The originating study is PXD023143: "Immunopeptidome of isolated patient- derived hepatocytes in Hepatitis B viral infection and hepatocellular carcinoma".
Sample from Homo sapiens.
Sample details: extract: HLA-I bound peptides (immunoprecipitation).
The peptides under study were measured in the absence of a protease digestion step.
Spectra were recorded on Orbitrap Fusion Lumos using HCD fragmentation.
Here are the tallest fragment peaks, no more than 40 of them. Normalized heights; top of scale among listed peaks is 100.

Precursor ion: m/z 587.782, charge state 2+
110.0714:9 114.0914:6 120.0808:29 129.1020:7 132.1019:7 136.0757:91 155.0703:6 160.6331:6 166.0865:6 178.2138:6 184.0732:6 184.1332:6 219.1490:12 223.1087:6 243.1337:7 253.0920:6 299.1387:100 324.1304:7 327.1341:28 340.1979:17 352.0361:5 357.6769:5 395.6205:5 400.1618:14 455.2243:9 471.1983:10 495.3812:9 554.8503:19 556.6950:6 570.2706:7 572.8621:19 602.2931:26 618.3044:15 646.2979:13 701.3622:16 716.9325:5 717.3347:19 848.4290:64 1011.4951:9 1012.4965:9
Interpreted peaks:
Imm-H	110.0714
y1-H2O	114.0914
Imm-F	120.0808
y1	132.1019
Imm-Y	136.0757
DH internal	253.0920
a2	299.1387
DHA internal	324.1304
b2	327.1341
y3	340.1979
FDH internal	400.1618
y4	455.2243
FDHA internal	471.1983
y5	602.2931
y6	701.3622
y7	848.4290
y8	1011.4951
y8 iso1	1012.4965
Proposed sequence: YYFVFDHAL (confident)
Mods: none
Molecular formula: C60H75N11O14
Calculated mass: 1173.5495 Da
Explained intensity: 70%
Backbone bonds with an ion: 7 of 8
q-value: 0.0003
Precursor neutral mass: 1173.549 Da